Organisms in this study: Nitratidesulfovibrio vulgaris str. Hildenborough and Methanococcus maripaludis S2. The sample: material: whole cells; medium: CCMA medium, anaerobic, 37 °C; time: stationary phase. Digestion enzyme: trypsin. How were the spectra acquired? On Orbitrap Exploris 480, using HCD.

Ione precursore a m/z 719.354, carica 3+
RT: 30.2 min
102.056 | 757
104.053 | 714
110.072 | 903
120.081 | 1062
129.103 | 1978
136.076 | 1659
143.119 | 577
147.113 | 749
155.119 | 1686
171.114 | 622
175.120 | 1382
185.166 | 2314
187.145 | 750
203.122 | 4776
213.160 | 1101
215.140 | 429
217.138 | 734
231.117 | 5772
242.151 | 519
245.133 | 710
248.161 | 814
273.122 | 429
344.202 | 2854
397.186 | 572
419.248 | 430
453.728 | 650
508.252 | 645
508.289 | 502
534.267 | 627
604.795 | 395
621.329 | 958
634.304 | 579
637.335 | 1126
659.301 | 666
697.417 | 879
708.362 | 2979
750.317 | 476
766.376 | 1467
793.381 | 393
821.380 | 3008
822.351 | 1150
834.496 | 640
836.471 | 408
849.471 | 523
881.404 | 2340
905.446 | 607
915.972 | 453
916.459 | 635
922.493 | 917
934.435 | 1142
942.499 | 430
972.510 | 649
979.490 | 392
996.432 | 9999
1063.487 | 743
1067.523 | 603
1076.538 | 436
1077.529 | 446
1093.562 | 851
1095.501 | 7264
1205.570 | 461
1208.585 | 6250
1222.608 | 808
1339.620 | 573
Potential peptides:
- YTFHSNAIEGNTLSLMETK, high
Modifications: none; Chemical formula: C94H146N24O32S; Calculated mass: 2155.0256 Da; Explained intensity: 21%; Backbone bonds with an ion: 8 of 18; From protein: Fic family protein (DVU_2042, Q72AF3); Residues: 54-72; Protein's organism: Nitratidesulfovibrio vulgaris; Neutral mass: 2155.040 Da; Stretches of unproven order: Y1-N6, A7-I8, G10-N11, T12-L13, L15-E17
Interpreted peaks: 102.056 immonium E, 104.053 immonium M, 110.072 immonium H, 120.081 immonium F, 129.103 y1-H2O, 136.076 immonium Y, 147.113 y1, 248.161 y2, 273.122 internal-SNA, 621.329 y5, 659.301 b12-H2O(2+), 708.362 y6, 750.317 b6, 922.493 y8, 1063.487 b9, 1076.538 y10-NH3, 1093.562 y10, 1205.570 y11-NH3, 1222.608 y11
Probably mixed in: VMLVDDEESFVR (2+, m/z 719.85): 175.120 y1, 231.117 b2, 344.202 b3, 508.289 y4, 637.335 y5, 766.376 y6, 881.404 y7, 996.432 y8, 1095.501 y9, 1208.585 y10, 1339.620 y11